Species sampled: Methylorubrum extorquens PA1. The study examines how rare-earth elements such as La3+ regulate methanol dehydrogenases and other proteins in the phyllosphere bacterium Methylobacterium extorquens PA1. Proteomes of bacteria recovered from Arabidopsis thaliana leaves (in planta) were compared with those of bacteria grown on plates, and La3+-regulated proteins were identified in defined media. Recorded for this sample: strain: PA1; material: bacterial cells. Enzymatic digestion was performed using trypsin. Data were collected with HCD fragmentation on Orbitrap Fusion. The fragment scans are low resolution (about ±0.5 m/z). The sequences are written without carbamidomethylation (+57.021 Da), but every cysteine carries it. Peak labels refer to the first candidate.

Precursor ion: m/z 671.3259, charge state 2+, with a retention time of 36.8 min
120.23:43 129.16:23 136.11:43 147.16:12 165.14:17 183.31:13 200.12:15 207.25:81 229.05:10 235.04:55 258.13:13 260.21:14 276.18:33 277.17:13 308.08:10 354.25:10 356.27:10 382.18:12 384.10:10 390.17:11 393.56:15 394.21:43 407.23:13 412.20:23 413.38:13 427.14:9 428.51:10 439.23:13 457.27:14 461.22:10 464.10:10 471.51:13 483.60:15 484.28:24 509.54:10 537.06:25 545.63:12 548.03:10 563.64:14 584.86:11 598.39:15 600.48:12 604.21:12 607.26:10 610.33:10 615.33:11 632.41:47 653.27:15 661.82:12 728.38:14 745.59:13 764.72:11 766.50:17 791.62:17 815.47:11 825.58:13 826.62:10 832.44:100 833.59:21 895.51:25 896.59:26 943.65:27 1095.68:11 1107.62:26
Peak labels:
- 147.16: y1
- 390.17: y3
- 632.41: y5
- 745.59: y6
- 832.44: y7
- 1107.62: y9
- 235.04: b2
- 382.18: b3
- 129.16: y1-H2O
- 258.13: y2-NH3
- 615.33: y5-NH3
- 728.38: y6-NH3
- 815.47: y7-NH3
- 207.25: a2
- 354.25: a3
- 120.23: imm. F
- 136.11: imm. Y
- 833.59: y7 isotope
Call: AYFQSINQDQK, 0.99
Modified residues: none
Monoisotopic mass: 1340.6361 Da
Precursor error: +0.9 ppm
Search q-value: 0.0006
Source protein: DNA polymerase I (polA, A0A1S1P3R8)
Taxon: Methylorubrum extorquens
Precursor neutral mass: 1340.637 Da
Order taken from the database: A1-Y2, N7-Q8, D9-Q10